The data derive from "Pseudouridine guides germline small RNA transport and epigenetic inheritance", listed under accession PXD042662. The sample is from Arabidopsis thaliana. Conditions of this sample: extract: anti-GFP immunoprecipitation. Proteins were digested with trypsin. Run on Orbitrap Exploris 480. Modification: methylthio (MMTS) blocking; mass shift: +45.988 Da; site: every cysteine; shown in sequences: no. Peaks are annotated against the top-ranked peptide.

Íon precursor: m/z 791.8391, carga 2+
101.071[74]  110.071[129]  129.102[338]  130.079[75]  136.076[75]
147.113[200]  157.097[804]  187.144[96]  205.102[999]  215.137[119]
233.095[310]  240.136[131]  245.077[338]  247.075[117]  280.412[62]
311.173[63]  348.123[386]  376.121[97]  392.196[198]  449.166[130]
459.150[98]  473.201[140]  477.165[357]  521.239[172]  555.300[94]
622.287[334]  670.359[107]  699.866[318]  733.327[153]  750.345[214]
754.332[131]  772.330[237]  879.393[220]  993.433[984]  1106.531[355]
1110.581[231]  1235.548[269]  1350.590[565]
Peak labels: [(147.113, "y1"), (392.196, "y3"), (521.239, "y4"), (622.287, "y5"), (750.345, "y6"), (879.393, "y7"), (993.433, "y8"), (1235.548, "y10"), (1350.590, "y11"), (233.095, "b2"), (348.123, "b3"), (477.165, "b4"), (129.102, "y1-H2O"), (459.150, "b4-H2O"), (205.102, "a2"), (245.077, "int DE"), (247.075, "int MD"), (473.201, "int NEQT"), (101.071, "immonium Q")]
Top hit: TMDEINEQTENMK
Estimated confidence: 99%
Chemical formula: C62H103N17O27S2; Precursor mass error: -0.9 ppm; Share of listed intensity explained: 65%; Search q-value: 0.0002; Neutral mass: 1581.664 Da